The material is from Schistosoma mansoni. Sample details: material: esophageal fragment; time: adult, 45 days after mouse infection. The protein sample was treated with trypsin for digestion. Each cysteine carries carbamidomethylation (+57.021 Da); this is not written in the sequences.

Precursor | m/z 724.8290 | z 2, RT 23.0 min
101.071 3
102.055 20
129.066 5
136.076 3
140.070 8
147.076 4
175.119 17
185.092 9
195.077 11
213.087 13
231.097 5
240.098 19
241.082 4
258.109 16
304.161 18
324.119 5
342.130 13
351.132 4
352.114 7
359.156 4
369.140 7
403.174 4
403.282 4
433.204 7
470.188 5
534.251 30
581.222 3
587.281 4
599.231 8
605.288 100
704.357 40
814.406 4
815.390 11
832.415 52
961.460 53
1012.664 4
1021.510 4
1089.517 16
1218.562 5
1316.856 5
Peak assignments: {"175.119": "y1", "304.161": "y2", "433.204": "y3", "534.251": "y4", "605.288": "y5", "704.357": "y6", "832.415": "y7", "961.460": "y8", "1089.517": "y9", "1218.562": "y10", "231.097": "b2", "587.281": "y5-H2O", "814.406": "y7-H2O", "815.390": "y7-NH3", "213.087": "b2-H2O", "342.130": "b3-H2O", "470.188": "b4-H2O", "599.231": "b5-H2O", "102.055": "a1", "240.098": "internal EQ-H2O", "258.109": "internal EQ", "359.156": "internal TEQ", "101.071": "imm Q"}
Peptide: ETEQEQVATEER (prob. 99%)
Modified residues: none; Calculated mass: 1447.6427 Da; Precursor error: +0.5 ppm; Explained intensity: 84%; Bonds covered: 10 of 11; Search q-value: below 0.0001; Protein match: Putative cullin (G4VC71); Taxon: Schistosoma mansoni; Neutral mass: 1447.643 Da